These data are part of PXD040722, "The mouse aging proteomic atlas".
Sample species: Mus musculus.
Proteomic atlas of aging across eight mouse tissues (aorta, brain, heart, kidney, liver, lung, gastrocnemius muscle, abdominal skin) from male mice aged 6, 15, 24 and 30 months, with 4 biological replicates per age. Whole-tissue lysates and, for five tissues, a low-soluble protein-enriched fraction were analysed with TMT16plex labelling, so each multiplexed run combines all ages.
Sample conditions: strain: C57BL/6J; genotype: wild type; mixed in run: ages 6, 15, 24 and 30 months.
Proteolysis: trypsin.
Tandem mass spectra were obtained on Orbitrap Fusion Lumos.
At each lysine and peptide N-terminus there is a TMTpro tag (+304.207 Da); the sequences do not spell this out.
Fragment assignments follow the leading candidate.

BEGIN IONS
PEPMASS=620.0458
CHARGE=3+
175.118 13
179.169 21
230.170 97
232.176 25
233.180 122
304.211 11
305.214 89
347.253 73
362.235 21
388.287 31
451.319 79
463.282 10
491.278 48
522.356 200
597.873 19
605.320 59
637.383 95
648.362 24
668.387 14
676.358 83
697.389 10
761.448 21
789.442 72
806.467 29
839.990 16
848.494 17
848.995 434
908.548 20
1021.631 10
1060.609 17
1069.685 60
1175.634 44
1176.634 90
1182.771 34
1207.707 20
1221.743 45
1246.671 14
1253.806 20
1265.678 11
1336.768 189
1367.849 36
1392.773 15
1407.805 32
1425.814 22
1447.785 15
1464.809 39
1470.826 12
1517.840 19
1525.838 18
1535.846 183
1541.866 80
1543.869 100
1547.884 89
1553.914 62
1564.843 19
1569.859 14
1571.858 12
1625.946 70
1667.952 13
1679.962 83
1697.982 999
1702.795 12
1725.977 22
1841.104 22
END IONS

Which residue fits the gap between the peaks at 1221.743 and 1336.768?
Difference 115.025, in line with aspartate (D) (residue mass 115.027).

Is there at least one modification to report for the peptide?
No, none to report.

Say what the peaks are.
451.32 [y1] | 522.36 [y2] | 637.38 [y3] | 1069.69 [y4] | 1182.77 [y5] | 1253.81 [y6] | 1367.85 [y7] | 362.24 [b1] | 491.28 [b2] | 605.32 [b3] | 676.36 [b4] | 789.44 [b5] | 1221.74 [b6] | 1336.77 [b7] | 1407.81 [b8] | 463.28 [a2] | 648.36 [a4] | 761.45 [a5] | 305.21 [whole tag]

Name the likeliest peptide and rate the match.
GENALKDAK
Confidence in the match: confident, 99%

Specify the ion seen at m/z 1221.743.
m/z: 1221.743 | Ion: b6 | Description: the first 6 residues (GENALK), charge 1+